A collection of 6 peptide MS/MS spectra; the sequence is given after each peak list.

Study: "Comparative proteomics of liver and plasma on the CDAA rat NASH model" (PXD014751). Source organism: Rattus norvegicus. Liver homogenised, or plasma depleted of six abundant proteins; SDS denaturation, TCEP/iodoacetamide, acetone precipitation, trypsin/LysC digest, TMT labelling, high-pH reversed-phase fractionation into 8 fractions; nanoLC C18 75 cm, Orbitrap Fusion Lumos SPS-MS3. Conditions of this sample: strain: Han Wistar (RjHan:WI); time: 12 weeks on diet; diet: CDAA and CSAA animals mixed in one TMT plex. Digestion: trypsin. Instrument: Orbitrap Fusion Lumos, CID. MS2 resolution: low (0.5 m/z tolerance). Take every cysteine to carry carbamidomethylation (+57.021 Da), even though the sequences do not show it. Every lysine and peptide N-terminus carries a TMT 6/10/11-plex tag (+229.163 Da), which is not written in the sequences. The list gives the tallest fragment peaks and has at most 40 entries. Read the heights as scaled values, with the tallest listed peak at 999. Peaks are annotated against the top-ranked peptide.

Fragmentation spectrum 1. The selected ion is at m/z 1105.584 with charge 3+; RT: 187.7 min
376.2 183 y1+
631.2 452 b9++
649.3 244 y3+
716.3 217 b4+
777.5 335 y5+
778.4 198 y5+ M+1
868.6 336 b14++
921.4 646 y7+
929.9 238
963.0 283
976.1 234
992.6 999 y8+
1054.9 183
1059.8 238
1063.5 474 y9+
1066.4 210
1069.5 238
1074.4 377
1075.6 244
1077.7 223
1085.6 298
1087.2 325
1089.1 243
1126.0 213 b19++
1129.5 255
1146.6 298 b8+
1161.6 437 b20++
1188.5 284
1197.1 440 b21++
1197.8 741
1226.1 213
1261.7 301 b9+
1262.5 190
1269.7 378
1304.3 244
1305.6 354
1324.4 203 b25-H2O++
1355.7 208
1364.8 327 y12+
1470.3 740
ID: SRQDLFAVDTQTGSITSLTAAGSAGSWK at M+1 (very high)
Backbone bonds with an ion: 11 of 27
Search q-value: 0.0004
Measured neutral mass: 3313.730 Da (M+1 peak)
Order not fixed by the main ion series: S1-D4, L5-V8, T10-S14, I15-T16, S17-T19, G22-S23, A24-G25, S26-W27

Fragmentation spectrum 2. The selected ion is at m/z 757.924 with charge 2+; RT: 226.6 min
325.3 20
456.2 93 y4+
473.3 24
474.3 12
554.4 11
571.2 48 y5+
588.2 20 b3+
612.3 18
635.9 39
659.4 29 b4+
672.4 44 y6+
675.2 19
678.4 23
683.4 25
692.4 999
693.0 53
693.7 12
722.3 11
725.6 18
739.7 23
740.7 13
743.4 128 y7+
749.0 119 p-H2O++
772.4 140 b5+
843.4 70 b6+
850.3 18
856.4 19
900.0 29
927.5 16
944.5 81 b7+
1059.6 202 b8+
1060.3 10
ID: CVVALATDPNIL (very high)
Backbone bonds with an ion: 6 of 11
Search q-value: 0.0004
Measured neutral mass: 1513.833 Da
Cleavage: one end was not made by the enzyme
Order not fixed by the main ion series: C1-V3, P9-L12

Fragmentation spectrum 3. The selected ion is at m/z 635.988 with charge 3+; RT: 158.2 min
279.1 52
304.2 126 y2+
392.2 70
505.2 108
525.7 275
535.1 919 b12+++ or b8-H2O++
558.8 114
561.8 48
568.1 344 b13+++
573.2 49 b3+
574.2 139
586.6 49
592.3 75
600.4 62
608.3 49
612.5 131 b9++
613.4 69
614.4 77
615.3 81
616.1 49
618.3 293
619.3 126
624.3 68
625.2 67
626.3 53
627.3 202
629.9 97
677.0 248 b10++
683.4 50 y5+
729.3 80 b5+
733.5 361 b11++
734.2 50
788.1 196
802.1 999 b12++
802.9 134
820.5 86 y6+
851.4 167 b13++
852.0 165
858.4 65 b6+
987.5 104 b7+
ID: DVEGVEEVHELHVW (very high)
Backbone bonds with an ion: 10 of 13
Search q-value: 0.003
Measured neutral mass: 1904.942 Da
Cleavage: one end was not made by the enzyme
Order not fixed by the main ion series: D1-E3, G4-V5

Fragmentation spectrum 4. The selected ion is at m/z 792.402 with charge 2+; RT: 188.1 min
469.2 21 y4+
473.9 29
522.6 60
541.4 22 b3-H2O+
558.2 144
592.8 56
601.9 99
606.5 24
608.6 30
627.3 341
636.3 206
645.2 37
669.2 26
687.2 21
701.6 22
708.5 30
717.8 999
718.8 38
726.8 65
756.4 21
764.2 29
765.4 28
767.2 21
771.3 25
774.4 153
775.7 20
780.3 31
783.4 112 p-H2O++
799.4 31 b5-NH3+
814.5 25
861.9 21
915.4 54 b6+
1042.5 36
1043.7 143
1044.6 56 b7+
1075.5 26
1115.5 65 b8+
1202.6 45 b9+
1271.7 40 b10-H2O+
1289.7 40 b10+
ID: IDTQEVEASSYL (high)
Backbone bonds with an ion: 5 of 11
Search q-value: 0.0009
Measured neutral mass: 1582.789 Da
Cleavage: one end was not made by the enzyme
Order not fixed by the main ion series: I1-V6, Y11-L12

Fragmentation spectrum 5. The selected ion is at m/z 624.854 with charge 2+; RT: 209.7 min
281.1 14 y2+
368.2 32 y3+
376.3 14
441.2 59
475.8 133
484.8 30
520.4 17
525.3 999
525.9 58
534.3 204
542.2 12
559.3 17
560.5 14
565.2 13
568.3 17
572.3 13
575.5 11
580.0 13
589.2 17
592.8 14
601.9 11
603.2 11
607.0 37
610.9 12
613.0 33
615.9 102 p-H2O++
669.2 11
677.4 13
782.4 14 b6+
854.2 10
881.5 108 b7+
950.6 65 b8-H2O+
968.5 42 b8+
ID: GIGDPLVSVY (high)
Backbone bonds with an ion: 3 of 9
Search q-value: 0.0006
Measured neutral mass: 1247.693 Da
Cleavage: one end was not made by the enzyme
Order not fixed by the main ion series: G1-L6, V9-Y10

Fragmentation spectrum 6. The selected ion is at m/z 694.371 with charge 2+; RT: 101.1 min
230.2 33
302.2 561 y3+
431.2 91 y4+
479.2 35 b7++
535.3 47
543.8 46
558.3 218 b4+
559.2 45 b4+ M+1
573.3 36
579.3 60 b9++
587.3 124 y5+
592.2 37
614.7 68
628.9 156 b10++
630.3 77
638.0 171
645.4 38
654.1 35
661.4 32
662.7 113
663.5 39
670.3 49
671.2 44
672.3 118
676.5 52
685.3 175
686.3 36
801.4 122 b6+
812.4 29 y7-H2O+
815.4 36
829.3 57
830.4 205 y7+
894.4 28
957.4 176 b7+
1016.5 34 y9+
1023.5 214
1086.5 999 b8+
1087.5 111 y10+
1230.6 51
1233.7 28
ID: AAADQDREAVL (very high)
Backbone bonds with an ion: 8 of 10
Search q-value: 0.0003
Measured neutral mass: 1386.727 Da
Cleavage: one end was not made by the enzyme
Order not fixed by the main ion series: A3-D4, Q5-D6